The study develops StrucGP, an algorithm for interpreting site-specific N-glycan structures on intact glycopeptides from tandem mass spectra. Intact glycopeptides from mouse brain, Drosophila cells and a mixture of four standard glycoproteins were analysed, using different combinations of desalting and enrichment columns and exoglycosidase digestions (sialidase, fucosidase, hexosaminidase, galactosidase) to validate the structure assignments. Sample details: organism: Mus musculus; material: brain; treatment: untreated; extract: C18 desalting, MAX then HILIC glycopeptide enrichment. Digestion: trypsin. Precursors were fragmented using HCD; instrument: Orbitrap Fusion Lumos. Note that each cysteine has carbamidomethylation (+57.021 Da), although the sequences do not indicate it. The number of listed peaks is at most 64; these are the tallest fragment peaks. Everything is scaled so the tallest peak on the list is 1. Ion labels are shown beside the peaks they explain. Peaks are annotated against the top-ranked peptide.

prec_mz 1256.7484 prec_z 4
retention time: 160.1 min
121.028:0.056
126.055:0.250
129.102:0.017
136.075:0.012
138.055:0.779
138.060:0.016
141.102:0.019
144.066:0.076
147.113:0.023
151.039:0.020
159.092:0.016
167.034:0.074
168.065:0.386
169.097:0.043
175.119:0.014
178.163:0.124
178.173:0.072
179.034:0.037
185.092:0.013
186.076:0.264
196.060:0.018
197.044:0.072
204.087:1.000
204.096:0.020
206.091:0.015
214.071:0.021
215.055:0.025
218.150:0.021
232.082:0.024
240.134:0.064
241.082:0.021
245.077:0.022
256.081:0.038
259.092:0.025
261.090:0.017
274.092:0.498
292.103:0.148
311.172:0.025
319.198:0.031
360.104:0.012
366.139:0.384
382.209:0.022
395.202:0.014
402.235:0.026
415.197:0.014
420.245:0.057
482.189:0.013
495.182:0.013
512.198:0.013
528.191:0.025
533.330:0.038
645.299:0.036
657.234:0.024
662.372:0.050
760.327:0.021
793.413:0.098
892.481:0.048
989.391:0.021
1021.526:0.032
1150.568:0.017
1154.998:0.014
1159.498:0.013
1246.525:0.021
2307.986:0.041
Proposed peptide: not identified
Precursor neutral mass: 5022.964 Da